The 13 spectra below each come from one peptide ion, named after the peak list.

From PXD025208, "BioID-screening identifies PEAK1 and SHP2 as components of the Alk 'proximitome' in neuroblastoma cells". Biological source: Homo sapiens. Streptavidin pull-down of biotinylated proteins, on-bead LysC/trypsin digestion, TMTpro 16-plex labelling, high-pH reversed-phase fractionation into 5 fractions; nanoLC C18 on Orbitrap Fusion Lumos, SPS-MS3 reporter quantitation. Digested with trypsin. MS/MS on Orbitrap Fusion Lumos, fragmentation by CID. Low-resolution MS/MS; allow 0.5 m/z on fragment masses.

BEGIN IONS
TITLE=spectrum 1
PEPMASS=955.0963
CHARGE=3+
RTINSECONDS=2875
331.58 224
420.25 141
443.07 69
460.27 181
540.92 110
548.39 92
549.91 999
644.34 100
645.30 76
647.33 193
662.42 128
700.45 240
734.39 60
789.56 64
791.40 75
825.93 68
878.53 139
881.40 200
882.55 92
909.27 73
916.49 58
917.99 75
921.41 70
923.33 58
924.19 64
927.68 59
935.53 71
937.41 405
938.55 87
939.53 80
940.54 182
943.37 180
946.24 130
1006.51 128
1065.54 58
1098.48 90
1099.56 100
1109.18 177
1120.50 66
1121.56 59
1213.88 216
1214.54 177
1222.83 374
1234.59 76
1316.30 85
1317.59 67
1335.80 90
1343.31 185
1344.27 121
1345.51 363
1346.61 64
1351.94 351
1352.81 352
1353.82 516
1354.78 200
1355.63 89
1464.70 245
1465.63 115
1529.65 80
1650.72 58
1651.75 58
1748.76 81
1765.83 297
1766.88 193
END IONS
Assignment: [+304.2071]-DQVSGSGANNTEWDTGYDSDERR, probability 0.99
Matched intensity: 53% | Protein: Fibroblast growth factor receptor substrate 2 (FRS2, Q8WU20) | Protein positions: 274-296 | Order not fixed by the main ion series: T15-G16, Y17-D18, S19-D20, E21-R22
Peaks accounted for: 460.27 = y3, 662.42 = y5, 940.54 = y7, 1098.48 = y9, 549.91 = y9²⁺, 700.45 = y11²⁺, 1065.54 = y19²⁺, 1109.18 = y20²⁺, 1222.83 = y22²⁺, 420.25 = b1, 548.39 = b2, 647.33 = b3, 734.39 = b4, 791.40 = b5, 878.53 = b6, 935.53 = b7, 1006.51 = b8, 1120.50 = b9, 1234.59 = b10, 1335.80 = b11, 1464.70 = b12, 1650.72 = b13, 825.93 = b13²⁺, 1765.83 = b14, 1345.51 = b22²⁺, 644.34 = y5-H2O, 923.33 = y7-NH3, 1317.59 = b11-H2O, 1748.76 = b14-NH3, 1121.56 = b9 13C, 1465.63 = b12 13C, 1651.75 = b13 13C, 1766.88 = b14 13C

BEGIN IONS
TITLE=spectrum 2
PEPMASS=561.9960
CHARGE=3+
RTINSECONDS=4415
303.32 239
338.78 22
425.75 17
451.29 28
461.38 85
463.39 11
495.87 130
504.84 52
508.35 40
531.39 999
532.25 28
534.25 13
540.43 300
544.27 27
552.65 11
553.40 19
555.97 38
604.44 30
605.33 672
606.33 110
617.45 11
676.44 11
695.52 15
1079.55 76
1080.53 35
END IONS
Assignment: [+304.2071]-MPLFGASAPGK[+304.2071], probability 0.90
Matched intensity: 94% | Protein: Protein AHNAK2 (AHNAK2, Q8IVF2) | Protein positions: 682-692 | Order not fixed by the main ion series: M1-A6
Peaks accounted for: 451.29 = y1, 508.35 = y2, 605.33 = y3, 303.32 = y3²⁺, 676.44 = y4, 338.78 = y4²⁺, 461.38 = b6²⁺, 504.84 = b7²⁺, 1079.55 = b8, 540.43 = b8²⁺, 495.87 = b7-H2O²⁺, 531.39 = b8-H2O²⁺, 555.97 = p-H2O³⁺, 606.33 = y3 13C, 1080.53 = b8 13C

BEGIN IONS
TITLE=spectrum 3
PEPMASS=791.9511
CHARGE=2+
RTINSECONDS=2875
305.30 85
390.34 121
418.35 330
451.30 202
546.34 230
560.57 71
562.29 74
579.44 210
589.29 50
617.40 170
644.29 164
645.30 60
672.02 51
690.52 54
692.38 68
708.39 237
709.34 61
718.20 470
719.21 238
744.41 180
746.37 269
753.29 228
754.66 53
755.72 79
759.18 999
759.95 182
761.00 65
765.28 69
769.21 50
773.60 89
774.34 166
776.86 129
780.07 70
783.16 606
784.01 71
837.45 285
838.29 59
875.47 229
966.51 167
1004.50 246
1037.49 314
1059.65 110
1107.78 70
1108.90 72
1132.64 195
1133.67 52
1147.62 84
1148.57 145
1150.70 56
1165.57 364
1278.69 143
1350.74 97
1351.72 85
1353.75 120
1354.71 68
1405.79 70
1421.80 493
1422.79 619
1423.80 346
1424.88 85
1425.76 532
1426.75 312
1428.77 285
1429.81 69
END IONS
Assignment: [+304.2071]-LQAEEEQK[+304.2071], probability 0.99
Matched intensity: 40% | Protein: Tyrosine-protein phosphatase non-receptor type 13 (PTPN13, Q12923) | Protein positions: 2471-2478 | Order not fixed by the main ion series: none
Peaks accounted for: 451.30 = y1, 579.44 = y2, 708.39 = y3, 837.45 = y4, 966.51 = y5, 1037.49 = y6, 1165.57 = y7, 418.35 = b1, 546.34 = b2, 617.40 = b3, 746.37 = b4, 875.47 = b5, 1004.50 = b6, 1132.64 = b7, 562.29 = y2-NH3, 690.52 = y3-H2O, 1147.62 = y7-H2O, 1148.57 = y7-NH3, 390.34 = a1, 589.29 = a3, 783.16 = p-H2O²⁺, 709.34 = y3 13C, 838.29 = y4 13C, 1133.67 = b7 13C

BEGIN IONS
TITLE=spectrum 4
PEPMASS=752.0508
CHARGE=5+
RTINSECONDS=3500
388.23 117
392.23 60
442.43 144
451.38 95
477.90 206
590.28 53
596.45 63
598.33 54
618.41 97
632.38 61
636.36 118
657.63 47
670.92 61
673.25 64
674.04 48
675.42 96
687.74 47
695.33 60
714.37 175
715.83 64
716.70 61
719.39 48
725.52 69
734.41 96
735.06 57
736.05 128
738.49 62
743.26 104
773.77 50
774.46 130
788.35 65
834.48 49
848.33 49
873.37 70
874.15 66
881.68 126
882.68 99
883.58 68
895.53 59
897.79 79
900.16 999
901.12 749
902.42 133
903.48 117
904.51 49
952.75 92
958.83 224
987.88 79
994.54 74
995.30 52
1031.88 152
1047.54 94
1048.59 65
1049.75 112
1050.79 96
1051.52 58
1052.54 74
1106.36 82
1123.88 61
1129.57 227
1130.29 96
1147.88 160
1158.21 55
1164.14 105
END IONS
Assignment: [+304.2071]-SLIGVEYK[+304.2071]PVSATGAEDK[+304.2071]DK[+304.2071]K[+304.2071], probability 0.99
Matched intensity: 21% | Protein: Bifunctional glutamate/proline--tRNA ligase (EPRS1, P07814) | Protein positions: 944-964 | Order not fixed by the main ion series: E6-K8, P9-V10, S11-E16, K18-D19
Peaks accounted for: 451.38 = y1, 442.43 = y2²⁺, 1031.88 = y11²⁺, 1129.57 = y13²⁺, 392.23 = b1, 618.41 = b3, 675.42 = b4, 774.46 = b5, 1106.36 = b16²⁺, 1164.14 = b17²⁺, 958.83 = b19³⁺, 952.75 = y9²⁺ or b19-H2O³⁺

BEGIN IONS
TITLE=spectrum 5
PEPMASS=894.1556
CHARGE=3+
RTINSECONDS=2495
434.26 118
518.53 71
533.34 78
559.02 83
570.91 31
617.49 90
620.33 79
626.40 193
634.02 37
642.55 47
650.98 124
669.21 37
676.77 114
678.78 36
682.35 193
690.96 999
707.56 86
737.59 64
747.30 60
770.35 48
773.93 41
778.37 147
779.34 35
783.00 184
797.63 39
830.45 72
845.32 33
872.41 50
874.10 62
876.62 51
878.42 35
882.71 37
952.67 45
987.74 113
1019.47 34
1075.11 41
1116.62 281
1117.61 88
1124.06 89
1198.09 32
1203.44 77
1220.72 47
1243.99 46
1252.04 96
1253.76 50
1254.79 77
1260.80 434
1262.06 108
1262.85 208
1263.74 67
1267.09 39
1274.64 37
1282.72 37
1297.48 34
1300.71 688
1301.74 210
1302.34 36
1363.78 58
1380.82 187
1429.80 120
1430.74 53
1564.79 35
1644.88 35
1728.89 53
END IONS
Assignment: [+304.2071]-K[+304.2071]ANNSQEPSPQLASSVASTR, probability 0.99
Matched intensity: 62% | Protein: PDZ and LIM domain protein 5 (PDLIM5, Q96HC4) | Protein positions: 305-324 | Order not fixed by the main ion series: A2-N4, S5-Q6, P8-S9, P10-L12, A17-T19
Peaks accounted for: 434.26 = y4, 533.34 = y5, 620.33 = y6, 707.56 = y7, 778.37 = y8, 1116.62 = y11, 559.02 = y11²⁺, 1300.71 = y13, 650.98 = y13²⁺, 1429.80 = y14, 1644.88 = y16, 737.59 = b1, 626.40 = b6²⁺, 1380.82 = b7, 690.96 = b7²⁺, 1564.79 = b9, 783.00 = b9²⁺, 987.74 = b13²⁺, 1124.06 = b16²⁺, 1253.76 = b19²⁺, 1282.72 = y13-H2O, 617.49 = b6-H2O²⁺, 1363.78 = b7-NH3, 1117.61 = y11 13C, 1301.74 = y13 13C, 1430.74 = y14 13C

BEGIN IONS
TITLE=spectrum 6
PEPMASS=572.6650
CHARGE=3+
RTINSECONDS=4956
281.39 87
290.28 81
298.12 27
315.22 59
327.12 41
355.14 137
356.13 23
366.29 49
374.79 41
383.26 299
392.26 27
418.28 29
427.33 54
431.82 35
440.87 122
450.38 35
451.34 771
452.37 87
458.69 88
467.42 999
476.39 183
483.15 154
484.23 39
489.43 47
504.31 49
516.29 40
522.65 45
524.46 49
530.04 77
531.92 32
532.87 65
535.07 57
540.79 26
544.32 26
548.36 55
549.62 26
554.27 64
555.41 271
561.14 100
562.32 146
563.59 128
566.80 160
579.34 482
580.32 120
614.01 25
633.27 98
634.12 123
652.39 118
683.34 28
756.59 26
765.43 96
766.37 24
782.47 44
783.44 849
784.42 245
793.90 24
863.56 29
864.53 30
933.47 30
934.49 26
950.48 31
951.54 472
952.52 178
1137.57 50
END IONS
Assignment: [+304.2071]-FSIMPAWQK[+304.2071], probability 0.99
Matched intensity: 69% | Protein: Capping protein-inhibiting regulator of actin dynamics (CRACD, Q6ZU35) | Protein positions: 719-727 | Order not fixed by the main ion series: F1-I3
Peaks accounted for: 451.34 = y1, 579.34 = y2, 290.28 = y2²⁺, 765.43 = y3, 467.42 = y5²⁺, 532.87 = y6²⁺, 652.39 = b3, 783.44 = b4, 392.26 = b4²⁺, 440.87 = b5²⁺, 951.54 = b6, 476.39 = b6²⁺, 1137.57 = b7, 562.32 = y2-NH3, 383.26 = y3²⁺ or b4-H2O²⁺, 633.27 = b8²⁺ or y8²⁺, 566.80 = p-H2O³⁺, 580.32 = y2 13C, 766.37 = y3 13C, 784.42 = b4 13C, 952.52 = b6 13C

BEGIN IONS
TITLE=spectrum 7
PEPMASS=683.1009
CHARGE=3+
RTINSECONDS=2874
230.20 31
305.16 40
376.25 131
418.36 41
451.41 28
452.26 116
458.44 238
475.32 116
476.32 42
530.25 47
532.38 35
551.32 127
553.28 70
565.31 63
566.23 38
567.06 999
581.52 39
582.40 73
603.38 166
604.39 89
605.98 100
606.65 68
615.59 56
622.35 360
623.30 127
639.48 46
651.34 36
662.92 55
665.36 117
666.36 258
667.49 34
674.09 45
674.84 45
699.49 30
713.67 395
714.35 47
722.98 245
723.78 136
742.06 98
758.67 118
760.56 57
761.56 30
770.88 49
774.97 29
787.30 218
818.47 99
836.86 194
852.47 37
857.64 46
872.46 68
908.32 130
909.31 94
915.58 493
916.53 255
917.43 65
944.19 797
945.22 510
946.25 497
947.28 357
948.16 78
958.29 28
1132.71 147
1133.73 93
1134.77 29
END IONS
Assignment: [+304.2071]-AVGAPK[+304.2071]PPVGGGK[+304.2071], probability 0.99
Matched intensity: 50% | Protein: Kinesin-like protein KIF26A (KIF26A, Q9ULI4) | Protein positions: 1487-1499 | Order not fixed by the main ion series: P5-K6, P8-V9
Peaks accounted for: 451.41 = y1, 565.31 = y3, 622.35 = y4, 818.47 = y6, 915.58 = y7, 458.44 = y7²⁺, 722.98 = y9²⁺, 758.67 = y10²⁺, 787.30 = y11²⁺, 836.86 = y12²⁺, 376.25 = b1, 475.32 = b2, 532.38 = b3, 603.38 = b4, 1132.71 = b6, 567.06 = b6²⁺, 615.59 = b7²⁺, 713.67 = b9²⁺, 742.06 = b10²⁺, 476.32 = b2 13C, 623.30 = y4 13C, 916.53 = y7 13C, 1133.73 = b6 13C

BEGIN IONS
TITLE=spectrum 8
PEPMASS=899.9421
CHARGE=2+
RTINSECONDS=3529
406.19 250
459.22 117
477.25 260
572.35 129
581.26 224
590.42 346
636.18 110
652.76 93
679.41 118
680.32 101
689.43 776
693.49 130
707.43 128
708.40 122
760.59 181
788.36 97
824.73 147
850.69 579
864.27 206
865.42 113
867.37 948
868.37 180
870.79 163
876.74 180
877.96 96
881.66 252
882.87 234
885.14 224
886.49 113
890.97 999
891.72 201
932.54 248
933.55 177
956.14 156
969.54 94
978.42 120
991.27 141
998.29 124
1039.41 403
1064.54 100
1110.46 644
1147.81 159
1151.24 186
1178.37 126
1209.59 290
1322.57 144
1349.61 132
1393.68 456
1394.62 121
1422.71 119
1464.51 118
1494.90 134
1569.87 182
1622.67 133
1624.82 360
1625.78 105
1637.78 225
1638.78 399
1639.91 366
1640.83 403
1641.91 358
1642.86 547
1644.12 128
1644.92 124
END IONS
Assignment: [+304.2071]-TALVAGDNC[+45.9877]NLSDR, probability 0.99
Matched intensity: 47% | Protein: Ubiquitin carboxyl-terminal hydrolase 42 (USP42, Q9H9J4) | Protein positions: 1137-1150 | Order not fixed by the main ion series: G6-D7, N8-L11, S12-D13
Peaks accounted for: 867.37 = y7, 1039.41 = y9, 1110.46 = y10, 1209.59 = y11, 1322.57 = y12, 1393.68 = y13, 406.19 = b1, 477.25 = b2, 590.42 = b3, 689.43 = b4, 760.59 = b5, 932.54 = b7, 1422.71 = b11, 1624.82 = b13, 459.22 = b2-H2O, 572.35 = b3-H2O, 890.97 = p-H2O²⁺, 868.37 = y7 13C, 933.55 = b7 13C, 1394.62 = y13 13C, 1625.78 = b13 13C

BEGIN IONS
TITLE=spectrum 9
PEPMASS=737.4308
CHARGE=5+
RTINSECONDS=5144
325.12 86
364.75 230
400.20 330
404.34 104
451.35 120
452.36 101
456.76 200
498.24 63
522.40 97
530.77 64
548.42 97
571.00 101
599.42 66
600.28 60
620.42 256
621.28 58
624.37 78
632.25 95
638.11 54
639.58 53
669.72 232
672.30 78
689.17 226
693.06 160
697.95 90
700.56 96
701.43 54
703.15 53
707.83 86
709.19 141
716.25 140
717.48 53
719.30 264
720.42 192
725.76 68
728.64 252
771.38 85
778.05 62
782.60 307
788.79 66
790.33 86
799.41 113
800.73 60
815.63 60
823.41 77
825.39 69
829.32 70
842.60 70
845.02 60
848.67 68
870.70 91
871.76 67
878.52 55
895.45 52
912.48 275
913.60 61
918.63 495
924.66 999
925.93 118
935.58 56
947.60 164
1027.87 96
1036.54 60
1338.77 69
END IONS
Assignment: [+304.2071]-VPVQALPMVVPPQEPDK[+304.2071]PPANVATTLPIR, probability 0.99
Matched intensity: 53% | Protein: Ankyrin repeat domain-containing protein 17 (ANKRD17, O75179) | Protein positions: 747-775 | Order not fixed by the main ion series: P2-Q4, P7-M8, P11-E14, P15-N21, L26-R29
Peaks accounted for: 498.24 = y4, 599.42 = y5, 700.56 = y6, 771.38 = y7, 870.70 = y8, 947.60 = y15²⁺, 632.25 = y15³⁺, 782.60 = y19³⁺, 815.63 = y20³⁺, 848.67 = y21³⁺, 924.66 = y23³⁺, 404.34 = b1, 728.64 = b4, 364.75 = b4²⁺, 799.41 = b5, 400.20 = b5²⁺, 912.48 = b6, 571.00 = b8²⁺, 620.42 = b9²⁺, 1338.77 = b10, 918.63 = y23-H2O³⁺, 701.43 = y6 13C, 913.60 = b6 13C

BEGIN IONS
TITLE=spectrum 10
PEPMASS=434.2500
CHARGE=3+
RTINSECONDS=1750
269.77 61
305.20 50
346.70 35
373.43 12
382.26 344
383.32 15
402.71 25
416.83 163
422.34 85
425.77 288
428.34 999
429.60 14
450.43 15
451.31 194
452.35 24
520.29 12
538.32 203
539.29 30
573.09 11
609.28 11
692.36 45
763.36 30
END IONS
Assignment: [+304.2071]-SQGDASK[+304.2071], probability 0.99
Matched intensity: 93% | Protein: Filamin-A (FLNA, P21333) | Protein positions: 377-383 | Order not fixed by the main ion series: S1-D4
Peaks accounted for: 451.31 = y1, 538.32 = y2, 269.77 = y2²⁺, 305.20 = y3²⁺, 692.36 = b4, 346.70 = b4²⁺, 763.36 = b5, 382.26 = b5²⁺, 425.77 = b6²⁺, 416.83 = b6-H2O²⁺, 428.34 = p-H2O³⁺, 452.35 = y1 13C, 539.29 = y2 13C

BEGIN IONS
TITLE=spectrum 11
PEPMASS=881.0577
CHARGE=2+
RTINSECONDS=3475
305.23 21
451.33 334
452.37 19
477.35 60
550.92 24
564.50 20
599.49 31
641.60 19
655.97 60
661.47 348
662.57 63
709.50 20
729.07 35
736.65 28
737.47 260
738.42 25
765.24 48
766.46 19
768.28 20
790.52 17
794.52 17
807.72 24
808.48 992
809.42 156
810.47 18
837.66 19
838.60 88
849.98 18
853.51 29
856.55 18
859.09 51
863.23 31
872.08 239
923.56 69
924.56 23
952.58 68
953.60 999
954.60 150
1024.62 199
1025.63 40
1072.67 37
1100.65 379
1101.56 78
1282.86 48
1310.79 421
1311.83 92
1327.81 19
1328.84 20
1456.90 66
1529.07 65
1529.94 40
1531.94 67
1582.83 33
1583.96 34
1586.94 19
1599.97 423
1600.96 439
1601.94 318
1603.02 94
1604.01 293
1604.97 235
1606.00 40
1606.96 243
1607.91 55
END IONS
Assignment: [+304.2071]-K[+304.2071]TDFPIK[+304.2071], probability 0.99
Matched intensity: 63% | Protein: Protein numb homolog (NUMB, P49757) | Protein positions: 308-314 | Order not fixed by the main ion series: none
Peaks accounted for: 451.33 = y1, 564.50 = y2, 661.47 = y3, 808.48 = y4, 923.56 = y5, 1024.62 = y6, 737.47 = b1, 838.60 = b2, 953.60 = b3, 1100.65 = b4, 550.92 = b4²⁺, 599.49 = b5²⁺, 1310.79 = b6, 655.97 = b6²⁺, 709.50 = a1, 1072.67 = a4, 1282.86 = a6, 872.08 = p-H2O²⁺, 452.37 = y1 13C, 662.57 = y3 13C, 738.42 = b1 13C, 809.42 = y4 13C, 924.56 = y5 13C, 954.60 = b3 13C, 1025.63 = y6 13C, 1101.56 = b4 13C, 1311.83 = b6 13C

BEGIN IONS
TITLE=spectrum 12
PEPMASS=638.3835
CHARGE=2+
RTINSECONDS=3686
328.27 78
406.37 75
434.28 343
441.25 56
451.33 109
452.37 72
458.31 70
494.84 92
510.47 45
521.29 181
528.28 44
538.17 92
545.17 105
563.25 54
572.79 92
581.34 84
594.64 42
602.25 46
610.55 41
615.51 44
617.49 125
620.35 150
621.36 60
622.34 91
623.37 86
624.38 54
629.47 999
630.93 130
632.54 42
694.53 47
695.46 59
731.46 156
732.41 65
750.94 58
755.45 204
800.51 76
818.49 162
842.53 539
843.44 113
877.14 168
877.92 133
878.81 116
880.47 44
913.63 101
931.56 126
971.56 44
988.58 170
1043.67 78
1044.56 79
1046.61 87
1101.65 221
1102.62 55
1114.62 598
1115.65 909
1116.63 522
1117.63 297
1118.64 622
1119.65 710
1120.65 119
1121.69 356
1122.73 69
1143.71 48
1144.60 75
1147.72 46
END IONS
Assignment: [+304.2071]-ESPLSLGLR, probability 0.99
Matched intensity: 36% | Protein: Striated muscle preferentially expressed protein kinase (SPEG, Q15772) | Protein positions: 2342-2350 | Order not fixed by the main ion series: P3-L4
Peaks accounted for: 458.31 = y4, 755.45 = y7, 842.53 = y8, 434.28 = b1, 521.29 = b2, 731.46 = b4, 818.49 = b5, 931.56 = b6, 988.58 = b7, 1101.65 = b8, 328.27 = y3-NH3, 441.25 = y4-NH3, 528.28 = y5-NH3, 800.51 = b5-H2O, 913.63 = b6-H2O, 971.56 = b7-NH3, 406.37 = a1, 629.47 = p-H2O²⁺, 732.41 = b4 13C, 843.44 = y8 13C, 1102.62 = b8 13C

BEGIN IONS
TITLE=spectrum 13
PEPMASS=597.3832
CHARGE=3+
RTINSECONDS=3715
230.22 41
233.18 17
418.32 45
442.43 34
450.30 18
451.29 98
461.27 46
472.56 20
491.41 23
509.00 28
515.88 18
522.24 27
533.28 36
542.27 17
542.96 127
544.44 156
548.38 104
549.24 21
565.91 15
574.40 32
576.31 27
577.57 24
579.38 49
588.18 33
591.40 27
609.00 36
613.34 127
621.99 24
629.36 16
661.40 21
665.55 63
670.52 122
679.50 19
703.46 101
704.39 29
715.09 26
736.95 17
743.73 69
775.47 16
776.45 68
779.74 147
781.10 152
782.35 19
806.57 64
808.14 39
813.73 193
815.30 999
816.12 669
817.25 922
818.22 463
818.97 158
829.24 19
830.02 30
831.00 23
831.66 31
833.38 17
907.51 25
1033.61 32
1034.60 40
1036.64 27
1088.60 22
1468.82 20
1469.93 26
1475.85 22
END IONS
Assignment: [+304.2071]-GVLEGFK[+304.2071]K[+304.2071], probability 0.90
Matched intensity: 13% | Protein: Transforming acidic coiled-coil-containing protein 1 (TACC1, O75410) | Protein positions: 700-707 | Order not fixed by the main ion series: G5-F6
Peaks accounted for: 451.29 = y1, 442.43 = y2²⁺, 544.44 = y4²⁺, 609.00 = y5²⁺, 665.55 = y6²⁺, 715.09 = y7²⁺, 461.27 = b2, 574.40 = b3, 703.46 = b4, 907.51 = b6, 670.52 = b7²⁺, 661.40 = b7-H2O²⁺, 704.39 = b4 13C